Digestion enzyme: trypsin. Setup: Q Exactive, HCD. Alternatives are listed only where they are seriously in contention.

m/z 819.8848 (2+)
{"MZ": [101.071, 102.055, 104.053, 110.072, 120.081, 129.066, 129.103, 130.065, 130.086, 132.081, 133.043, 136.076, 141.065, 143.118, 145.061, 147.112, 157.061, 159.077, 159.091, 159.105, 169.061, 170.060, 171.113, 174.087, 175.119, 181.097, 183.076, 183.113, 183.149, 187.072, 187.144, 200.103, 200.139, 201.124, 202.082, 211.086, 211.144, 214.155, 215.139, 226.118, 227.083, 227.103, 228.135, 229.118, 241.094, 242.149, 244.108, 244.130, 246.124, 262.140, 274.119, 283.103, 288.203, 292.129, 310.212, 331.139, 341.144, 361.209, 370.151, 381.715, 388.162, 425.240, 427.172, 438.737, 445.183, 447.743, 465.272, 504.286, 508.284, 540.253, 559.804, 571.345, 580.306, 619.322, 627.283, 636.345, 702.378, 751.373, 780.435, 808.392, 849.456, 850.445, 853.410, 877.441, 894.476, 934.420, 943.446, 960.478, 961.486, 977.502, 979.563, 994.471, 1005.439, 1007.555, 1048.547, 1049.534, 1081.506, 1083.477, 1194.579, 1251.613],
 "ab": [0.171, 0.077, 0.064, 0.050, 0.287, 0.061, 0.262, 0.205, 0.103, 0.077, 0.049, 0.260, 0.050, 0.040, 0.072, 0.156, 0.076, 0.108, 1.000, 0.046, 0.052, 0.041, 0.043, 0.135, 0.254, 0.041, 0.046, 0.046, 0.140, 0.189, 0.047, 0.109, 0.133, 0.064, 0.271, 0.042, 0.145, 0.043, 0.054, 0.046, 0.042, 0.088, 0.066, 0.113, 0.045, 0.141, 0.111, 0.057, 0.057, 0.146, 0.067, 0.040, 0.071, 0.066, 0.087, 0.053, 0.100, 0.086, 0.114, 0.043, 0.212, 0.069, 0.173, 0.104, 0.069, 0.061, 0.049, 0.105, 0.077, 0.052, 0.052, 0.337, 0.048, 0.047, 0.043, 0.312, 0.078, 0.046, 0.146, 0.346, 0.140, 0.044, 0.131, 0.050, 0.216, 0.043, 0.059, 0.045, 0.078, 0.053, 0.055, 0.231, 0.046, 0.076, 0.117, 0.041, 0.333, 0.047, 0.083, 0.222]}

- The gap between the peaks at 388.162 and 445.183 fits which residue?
  A residue mass of 57.021, that of glycine (G), matches the observed gap of 57.021.

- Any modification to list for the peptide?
  No, none.

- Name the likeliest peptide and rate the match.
  NSWGLSWGDQGYIR
Conf.: confident, 99%
Also possible: nothing close

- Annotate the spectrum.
  175.119 is y(1), 288.203 is y(2), 508.284 is y(4), 636.345 is y(5), 751.373 is y(6), 808.392 is y(7), 994.471 is y(8), 1081.506 is y(9), 1194.579 is y(10), 1251.613 is y(11), 202.082 is b(2), 388.162 is b(3), 445.183 is b(4), 619.322 is y(5)-NH3, 370.151 is b(3)-H2O, 427.172 is b(4)-H2O, 540.253 is b(5)-H2O, 627.283 is b(6)-H2O, 174.087 is a(2), 331.139 is SWG internal, 101.071 is imm Q, 136.076 is imm Y, 159.091 is imm W

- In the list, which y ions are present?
  y1, y2, y4, y5, y6, y7, y8, y9, y10 and y11.

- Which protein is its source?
  Cathepsin S (CATS, C0HDJ6), residues 297 to 310.